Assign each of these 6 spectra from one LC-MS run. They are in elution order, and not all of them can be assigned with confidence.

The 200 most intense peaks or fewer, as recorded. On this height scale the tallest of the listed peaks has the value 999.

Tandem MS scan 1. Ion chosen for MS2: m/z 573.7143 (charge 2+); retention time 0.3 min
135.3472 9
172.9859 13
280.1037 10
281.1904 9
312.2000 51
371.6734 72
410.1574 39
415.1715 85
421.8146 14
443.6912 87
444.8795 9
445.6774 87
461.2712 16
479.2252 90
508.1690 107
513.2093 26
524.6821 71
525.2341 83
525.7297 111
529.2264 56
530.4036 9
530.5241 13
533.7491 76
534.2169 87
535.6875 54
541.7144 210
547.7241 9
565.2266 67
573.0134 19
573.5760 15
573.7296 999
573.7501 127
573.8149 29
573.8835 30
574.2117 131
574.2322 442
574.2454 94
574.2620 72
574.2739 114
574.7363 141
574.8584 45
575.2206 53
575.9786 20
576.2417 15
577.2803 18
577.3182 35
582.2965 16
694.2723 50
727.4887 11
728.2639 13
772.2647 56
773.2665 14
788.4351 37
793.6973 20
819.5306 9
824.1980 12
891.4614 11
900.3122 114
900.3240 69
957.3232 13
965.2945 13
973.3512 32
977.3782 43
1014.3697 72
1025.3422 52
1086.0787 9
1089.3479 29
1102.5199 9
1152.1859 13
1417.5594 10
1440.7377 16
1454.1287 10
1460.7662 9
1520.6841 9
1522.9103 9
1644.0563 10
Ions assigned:
- y4, 529.23
- y5, 772.26
- y6, 900.32
- p-CH4SO(2+), 541.71
- y5 iso1, 773.27
Candidates: {"VM[Oxidation]QY[Phospho]HGC[Carbamidomethyl]R": "very likely, 90%"}
Protein: Exosome complex component 10 (EXOSC10, Q01780)
Residues: 87-94
Protein's organism: Homo sapiens
Order not fixed by the main ion series: V1-M2, H5-R8

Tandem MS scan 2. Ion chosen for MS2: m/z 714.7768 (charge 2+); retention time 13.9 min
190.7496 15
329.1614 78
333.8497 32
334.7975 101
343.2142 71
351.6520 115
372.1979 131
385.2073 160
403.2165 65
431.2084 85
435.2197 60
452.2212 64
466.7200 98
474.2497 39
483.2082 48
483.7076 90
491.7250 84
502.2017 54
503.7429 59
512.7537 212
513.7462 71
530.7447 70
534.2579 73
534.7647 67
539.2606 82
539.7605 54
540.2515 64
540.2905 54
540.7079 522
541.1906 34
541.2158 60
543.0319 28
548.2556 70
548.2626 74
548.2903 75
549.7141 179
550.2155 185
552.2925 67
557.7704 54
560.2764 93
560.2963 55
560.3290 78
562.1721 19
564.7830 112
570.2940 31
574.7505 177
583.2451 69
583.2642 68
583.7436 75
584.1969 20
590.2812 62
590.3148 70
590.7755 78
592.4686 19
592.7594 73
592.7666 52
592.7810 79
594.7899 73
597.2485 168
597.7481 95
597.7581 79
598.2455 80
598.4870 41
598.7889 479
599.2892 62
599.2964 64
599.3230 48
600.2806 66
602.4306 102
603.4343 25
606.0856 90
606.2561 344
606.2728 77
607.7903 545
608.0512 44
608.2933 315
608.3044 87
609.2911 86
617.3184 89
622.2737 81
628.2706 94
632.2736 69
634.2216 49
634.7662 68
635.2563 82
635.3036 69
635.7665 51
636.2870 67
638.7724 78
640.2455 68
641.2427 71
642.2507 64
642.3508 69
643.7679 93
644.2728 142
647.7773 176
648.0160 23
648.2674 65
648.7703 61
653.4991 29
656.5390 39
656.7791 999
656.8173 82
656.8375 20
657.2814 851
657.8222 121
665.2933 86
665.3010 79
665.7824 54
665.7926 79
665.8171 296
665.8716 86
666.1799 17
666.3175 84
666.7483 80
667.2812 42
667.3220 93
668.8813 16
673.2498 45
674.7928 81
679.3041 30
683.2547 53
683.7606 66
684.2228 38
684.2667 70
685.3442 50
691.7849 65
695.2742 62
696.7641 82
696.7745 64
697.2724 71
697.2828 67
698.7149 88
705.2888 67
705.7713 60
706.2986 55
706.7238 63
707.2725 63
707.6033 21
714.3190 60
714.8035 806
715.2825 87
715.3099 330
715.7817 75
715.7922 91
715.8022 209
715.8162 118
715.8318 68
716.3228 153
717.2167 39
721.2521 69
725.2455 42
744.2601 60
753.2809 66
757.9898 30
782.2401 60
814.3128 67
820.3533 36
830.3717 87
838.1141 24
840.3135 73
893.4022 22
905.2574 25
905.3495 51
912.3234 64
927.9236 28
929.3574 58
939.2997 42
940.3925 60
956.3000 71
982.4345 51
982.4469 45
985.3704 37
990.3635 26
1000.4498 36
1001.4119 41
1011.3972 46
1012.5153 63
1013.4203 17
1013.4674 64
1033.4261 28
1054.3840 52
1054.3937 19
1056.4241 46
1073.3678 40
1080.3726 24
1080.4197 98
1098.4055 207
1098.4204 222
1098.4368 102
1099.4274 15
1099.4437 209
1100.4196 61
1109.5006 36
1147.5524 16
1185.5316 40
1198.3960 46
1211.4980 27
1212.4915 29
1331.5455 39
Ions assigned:
- y8, 956.30
- b4, 372.20
- b6, 560.28
- b8, 814.31
- y4-H3PO4, 403.22
- y6-H2O, 684.27
- y11-NH3, 1198.40
- b9-H3PO4, 830.37
- b10-H2O, 1011.40
- b11-H3PO4, 1098.42
- b11-H3PO4(2+), 549.71
- b12-H3PO4, 1211.50
- b12-H3PO4(2+), 606.26
- p-H3PO4(2+), 665.78
- p-H2O(2+), 705.77
- b11-H3PO4(2+) iso1, 550.22
- b11-H3PO4 iso1, 1099.43
- b12-H3PO4 iso1, 1212.49
Candidates: {"RGSATSS[Phospho]SNTS[Phospho]LT": "long shot, 20%", "RGSATSSS[Phospho]NTS[Phospho]LT": "long shot, 20%", "RGSATSS[Phospho]SNT[Phospho]SLT": "long shot, 15%", "RGSATS[Phospho]SSNTS[Phospho]LT": "long shot, 10%"}

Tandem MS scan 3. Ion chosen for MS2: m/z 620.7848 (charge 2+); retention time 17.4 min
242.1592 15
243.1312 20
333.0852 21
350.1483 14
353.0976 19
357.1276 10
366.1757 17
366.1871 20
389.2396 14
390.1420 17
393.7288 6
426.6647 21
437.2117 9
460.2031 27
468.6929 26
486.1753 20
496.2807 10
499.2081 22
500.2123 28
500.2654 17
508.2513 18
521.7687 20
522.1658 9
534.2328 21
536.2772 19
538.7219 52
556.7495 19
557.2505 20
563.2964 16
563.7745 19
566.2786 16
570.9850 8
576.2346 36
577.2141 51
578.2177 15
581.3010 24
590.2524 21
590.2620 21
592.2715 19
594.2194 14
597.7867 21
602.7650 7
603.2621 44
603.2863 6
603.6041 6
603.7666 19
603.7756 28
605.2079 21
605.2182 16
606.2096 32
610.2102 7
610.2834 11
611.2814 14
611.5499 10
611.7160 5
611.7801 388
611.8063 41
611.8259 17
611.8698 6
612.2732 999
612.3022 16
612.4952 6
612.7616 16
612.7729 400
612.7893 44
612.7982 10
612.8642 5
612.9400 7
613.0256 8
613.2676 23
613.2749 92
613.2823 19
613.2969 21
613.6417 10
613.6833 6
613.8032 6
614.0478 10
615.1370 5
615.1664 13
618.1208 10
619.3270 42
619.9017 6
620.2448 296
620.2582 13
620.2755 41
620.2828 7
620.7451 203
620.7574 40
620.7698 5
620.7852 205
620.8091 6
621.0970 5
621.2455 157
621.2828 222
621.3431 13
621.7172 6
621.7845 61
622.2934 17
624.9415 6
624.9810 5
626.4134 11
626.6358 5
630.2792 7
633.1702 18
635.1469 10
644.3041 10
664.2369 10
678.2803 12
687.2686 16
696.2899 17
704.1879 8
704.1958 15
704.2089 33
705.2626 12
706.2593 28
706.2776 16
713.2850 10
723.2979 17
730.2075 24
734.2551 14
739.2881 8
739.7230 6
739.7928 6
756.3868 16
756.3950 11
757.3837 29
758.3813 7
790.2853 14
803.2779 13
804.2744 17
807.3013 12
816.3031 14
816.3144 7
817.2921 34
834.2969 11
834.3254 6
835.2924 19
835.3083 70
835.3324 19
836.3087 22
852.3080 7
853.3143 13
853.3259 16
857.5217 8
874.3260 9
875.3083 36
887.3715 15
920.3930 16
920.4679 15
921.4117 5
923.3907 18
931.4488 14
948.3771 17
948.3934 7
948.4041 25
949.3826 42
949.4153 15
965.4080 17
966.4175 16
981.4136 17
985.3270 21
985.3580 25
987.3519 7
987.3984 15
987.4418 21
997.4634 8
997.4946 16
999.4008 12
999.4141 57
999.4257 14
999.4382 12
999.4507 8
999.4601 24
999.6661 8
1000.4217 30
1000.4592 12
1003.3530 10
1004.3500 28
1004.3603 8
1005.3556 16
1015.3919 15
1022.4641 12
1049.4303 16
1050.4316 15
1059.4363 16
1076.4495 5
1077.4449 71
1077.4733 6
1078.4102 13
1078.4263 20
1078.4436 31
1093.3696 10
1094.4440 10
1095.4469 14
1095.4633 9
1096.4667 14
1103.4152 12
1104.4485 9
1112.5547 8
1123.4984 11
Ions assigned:
- y3, 389.24
- y6, 756.39
- y7, 999.41
- y7(2+), 500.21
- y8(2+), 556.75
- b5, 723.30
- b6(2+), 426.66
- b7, 965.41
- b8, 1094.44
- y4-H2O, 500.27
- y7-H2O, 981.41
- y8-NH3, 1095.46
- b4-NH3, 605.21
- b5-H2O, 705.26
- b5-NH3, 706.26
- b6-H2O, 834.33
- b6-NH3, 835.31
- b7-NH3, 948.38
- b8-H2O, 1076.45
- b8-NH3, 1077.44
- b8-H2O(2+), 538.72
- p-H2O(2+), 611.78
- p-NH3(2+), 612.27
- p(2+), 620.79
- int(EL), 243.13
- y8(2+) iso1, 557.25
- b6-NH3 iso1, 836.31
- b7 iso1, 966.42
Candidates: {"QIY[Phospho]HTELEK": "near certain, 98%"}
Order not fixed by the main ion series: H4-T5

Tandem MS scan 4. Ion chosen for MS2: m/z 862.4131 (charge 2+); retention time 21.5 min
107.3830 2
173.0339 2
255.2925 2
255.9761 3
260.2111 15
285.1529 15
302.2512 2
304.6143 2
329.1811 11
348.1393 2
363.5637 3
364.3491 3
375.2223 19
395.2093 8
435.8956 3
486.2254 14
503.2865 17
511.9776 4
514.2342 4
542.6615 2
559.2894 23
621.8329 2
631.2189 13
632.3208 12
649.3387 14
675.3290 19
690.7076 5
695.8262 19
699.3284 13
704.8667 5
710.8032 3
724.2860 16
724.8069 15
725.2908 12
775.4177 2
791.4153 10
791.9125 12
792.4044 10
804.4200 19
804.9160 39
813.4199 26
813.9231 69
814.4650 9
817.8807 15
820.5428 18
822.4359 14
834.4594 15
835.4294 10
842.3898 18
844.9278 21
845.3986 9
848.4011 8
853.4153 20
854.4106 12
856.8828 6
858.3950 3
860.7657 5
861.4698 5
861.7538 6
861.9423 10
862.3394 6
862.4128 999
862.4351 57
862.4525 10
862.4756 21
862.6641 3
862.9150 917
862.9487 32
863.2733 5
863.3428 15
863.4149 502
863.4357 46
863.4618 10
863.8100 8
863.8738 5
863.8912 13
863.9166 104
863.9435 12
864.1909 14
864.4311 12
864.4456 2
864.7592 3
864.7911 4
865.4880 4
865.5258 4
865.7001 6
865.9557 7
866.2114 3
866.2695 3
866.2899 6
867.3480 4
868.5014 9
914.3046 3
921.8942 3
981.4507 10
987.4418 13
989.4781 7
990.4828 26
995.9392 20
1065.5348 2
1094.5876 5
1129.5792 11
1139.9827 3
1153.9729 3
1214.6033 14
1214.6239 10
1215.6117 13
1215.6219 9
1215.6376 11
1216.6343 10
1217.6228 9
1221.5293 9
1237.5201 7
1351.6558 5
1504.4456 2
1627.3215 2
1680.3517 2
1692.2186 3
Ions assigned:
- y3, 375.22
- y4, 503.29
- y5, 632.32
- y8, 989.48
- y9(2+), 559.29
- y10, 1214.62
- b3, 329.18
- b10, 1221.53
- y11-H3PO4(2+), 649.34
- p-H3PO4(2+), 813.42
- p(2+), 862.41
- y10 iso1, 1215.62
- y10 iso1, 1215.64
- y10 iso2, 1216.63
Candidates: {"VQTT[Phospho]PKVEEEQDLK": "near certain, 98%"}
Protein: Formin-binding protein 4 (FNBP4, Q8N3X1)
Residues: 514-527
Protein's organism: Homo sapiens
Order not fixed by the main ion series: V1-T3, V7-E9, D12-K14

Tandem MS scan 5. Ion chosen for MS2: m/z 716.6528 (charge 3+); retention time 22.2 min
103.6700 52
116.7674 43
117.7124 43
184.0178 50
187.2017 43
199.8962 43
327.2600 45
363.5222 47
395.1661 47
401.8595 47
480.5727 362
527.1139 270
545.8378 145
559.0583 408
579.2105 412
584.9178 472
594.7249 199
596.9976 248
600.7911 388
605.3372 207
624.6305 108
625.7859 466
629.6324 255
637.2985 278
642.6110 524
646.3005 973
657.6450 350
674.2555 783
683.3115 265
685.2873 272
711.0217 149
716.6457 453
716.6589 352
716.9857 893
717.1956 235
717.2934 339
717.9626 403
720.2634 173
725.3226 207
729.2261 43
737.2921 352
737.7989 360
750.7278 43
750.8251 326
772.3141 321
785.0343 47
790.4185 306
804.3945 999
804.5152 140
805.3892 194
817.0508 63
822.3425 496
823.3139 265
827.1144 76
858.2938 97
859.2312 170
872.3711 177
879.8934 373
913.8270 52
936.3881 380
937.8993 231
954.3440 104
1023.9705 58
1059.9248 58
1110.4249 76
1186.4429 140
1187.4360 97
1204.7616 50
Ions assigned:
- y7, 823.31
- y10, 1186.44
- y14(2+), 772.31
- y17(2+), 936.39
- b5, 605.34
- y10 iso1, 1187.44
Candidates: {"YLTQVATGQPHEGSSY[Phospho]SSR": "long shot, 20%", "YLTQVATGQPHEGSS[Phospho]YSSR": "long shot, 15%", "YLTQVATGQPHEGSSYS[Phospho]SR": "long shot, 10%", "YLTQVATGQPHEGSSYSS[Phospho]R": "long shot, 5%"}

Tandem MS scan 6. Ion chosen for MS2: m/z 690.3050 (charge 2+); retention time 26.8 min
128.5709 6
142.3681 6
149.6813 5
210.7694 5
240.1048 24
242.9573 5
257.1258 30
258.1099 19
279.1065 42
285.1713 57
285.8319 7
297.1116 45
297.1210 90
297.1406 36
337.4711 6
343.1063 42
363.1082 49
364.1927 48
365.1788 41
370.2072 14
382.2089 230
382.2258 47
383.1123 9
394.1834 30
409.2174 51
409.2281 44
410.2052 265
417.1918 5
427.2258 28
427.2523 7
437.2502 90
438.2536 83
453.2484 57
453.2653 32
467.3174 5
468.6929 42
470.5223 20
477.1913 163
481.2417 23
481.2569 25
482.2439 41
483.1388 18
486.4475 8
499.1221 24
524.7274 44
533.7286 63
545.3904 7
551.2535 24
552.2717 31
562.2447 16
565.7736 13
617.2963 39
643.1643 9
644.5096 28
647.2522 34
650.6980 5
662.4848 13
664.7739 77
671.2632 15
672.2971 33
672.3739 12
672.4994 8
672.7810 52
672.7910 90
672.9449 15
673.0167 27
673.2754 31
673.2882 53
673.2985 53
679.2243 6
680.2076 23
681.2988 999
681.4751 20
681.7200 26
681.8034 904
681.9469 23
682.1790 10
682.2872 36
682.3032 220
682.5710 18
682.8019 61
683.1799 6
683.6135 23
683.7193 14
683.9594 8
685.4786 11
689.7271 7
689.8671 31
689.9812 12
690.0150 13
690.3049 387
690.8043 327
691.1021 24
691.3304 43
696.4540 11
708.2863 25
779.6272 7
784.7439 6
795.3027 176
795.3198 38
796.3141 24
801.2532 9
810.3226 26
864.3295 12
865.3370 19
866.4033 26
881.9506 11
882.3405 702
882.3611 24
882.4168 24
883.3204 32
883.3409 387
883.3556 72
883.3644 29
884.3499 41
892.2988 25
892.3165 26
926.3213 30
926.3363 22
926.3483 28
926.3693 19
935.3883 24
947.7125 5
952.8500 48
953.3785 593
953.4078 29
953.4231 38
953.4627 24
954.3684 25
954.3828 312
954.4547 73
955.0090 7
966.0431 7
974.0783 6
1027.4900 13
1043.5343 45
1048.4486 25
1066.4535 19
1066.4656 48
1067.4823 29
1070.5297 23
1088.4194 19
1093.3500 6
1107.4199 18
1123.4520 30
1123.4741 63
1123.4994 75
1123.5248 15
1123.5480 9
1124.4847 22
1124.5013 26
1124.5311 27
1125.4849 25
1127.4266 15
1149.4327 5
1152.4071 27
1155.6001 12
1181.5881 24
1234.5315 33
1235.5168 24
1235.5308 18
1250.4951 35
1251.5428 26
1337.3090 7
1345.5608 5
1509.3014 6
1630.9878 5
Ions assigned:
- y3, 437.25
- y4, 552.27
- y5, 795.30
- y6, 882.34
- y7, 953.38
- y7(2+), 477.19
- y8, 1066.47
- y8(2+), 533.73
- y9, 1123.47
- y9(2+), 562.24
- y10, 1251.54
- b2, 257.13
- b4, 427.23
- y6-H2O, 864.33
- y8-H2O, 1048.45
- y8-H2O(2+), 524.73
- y10-NH3, 1234.53
- b3-NH3, 297.12
- b4-H2O, 409.22
- b4-NH3, 410.21
- b5-NH3, 481.24
- b7-H2O, 810.32
- b8-NH3, 926.34
- b9-H2O, 1088.42
- p-H2O(2+), 681.30
- p(2+), 690.30
- int(QGLA), 370.21
- p-H2O(2+) iso1, 681.80
- p(2+) iso1, 690.80
- y10-NH3 iso1, 1235.53
Candidates: {"QQGLASY[Phospho]DYVR": "near certain, 99%"}
Protein: Plectin (PLEC, Q15149)
Residues: 3771-3781
Protein's organism: Homo sapiens
Order not fixed by the main ion series: Y9-R11

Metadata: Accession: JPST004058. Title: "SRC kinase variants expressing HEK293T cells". organism=Homo sapiens. The sample was digested using trypsin.